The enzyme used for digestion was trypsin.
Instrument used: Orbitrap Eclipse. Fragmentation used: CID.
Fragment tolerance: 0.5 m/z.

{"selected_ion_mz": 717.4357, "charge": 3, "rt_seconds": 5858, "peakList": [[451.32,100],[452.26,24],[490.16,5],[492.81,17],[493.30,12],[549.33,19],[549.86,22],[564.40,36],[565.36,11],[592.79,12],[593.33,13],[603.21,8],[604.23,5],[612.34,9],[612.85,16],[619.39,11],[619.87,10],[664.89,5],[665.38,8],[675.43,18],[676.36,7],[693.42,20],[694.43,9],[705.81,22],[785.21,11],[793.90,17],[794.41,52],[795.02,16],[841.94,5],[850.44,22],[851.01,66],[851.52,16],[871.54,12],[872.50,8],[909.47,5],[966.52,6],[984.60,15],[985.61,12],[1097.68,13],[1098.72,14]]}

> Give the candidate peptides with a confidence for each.
* [+304.2071]-LGSLPVILSGSEELK[+304.2071] | 99%

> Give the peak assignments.
  451.32 y1
  564.40 y2
  693.42 y3
  909.47 y5
  966.52 y6
  675.43 b4
  871.54 b6
  984.60 b7
  492.81 b7^2+
  1097.68 b8
  549.86 b8^2+
  593.33 b9^2+
  665.38 b11^2+
  794.41 b13^2+
  850.44 b14^2+
  612.34 b10-18^2+
  452.26 y1 13C
  565.36 y2 13C
  694.43 y3 13C
  872.50 b6 13C
  985.61 b7 13C